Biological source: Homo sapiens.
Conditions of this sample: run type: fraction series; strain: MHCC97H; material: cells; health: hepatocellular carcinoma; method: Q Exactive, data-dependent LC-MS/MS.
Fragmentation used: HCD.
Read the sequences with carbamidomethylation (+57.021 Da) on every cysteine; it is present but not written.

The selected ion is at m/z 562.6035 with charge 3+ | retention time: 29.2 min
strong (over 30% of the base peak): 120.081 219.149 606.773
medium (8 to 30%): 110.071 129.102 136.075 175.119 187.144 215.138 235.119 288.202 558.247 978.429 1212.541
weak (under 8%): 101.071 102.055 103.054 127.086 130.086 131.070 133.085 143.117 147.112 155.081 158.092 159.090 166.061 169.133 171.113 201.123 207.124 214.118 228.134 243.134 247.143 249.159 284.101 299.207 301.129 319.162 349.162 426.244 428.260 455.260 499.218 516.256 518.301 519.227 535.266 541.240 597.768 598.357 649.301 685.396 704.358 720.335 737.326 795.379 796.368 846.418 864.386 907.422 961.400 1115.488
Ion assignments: {"175.12": "y1 +R", "288.20": "y2 +L", "704.36": "y6", "864.39": "y7 +C", "978.43": "y8 +N", "1115.49": "y9 +H", "558.25": "y9²⁺", "1212.54": "y10 +P", "606.77": "y10²⁺", "720.34": "y13²⁺ +GGI", "247.14": "b2 +FV", "158.09": "y1-NH3", "961.40": "y8-NH3", "597.77": "y10-H2O²⁺", "219.15": "a2", "143.12": "int(GI-CO)", "171.11": "int(GI)", "207.12": "int(PH-CO)", "214.12": "int(VGG)", "215.14": "int(EL-CO)", "228.13": "int(GGI)", "235.12": "int(PH)", "243.13": "int(EL)", "349.16": "int(PHN)", "102.06": "E immonium", "110.07": "H immonium", "120.08": "F immonium"}
Proposed sequence: FVGGIPHNCGETELR, confident
Modified residues: only the fixed ones; Precursor error: -6.2 ppm; Cleavages seen: 8 of 14; Protein: DAZ-associated protein 1 (DAZAP1, Q96EP5); Position in protein: 116-130; Taxon: Homo sapiens; Observed mass: 1684.789 Da; Order not shown by the fragments: F1-V2, G3-I5, G10-E13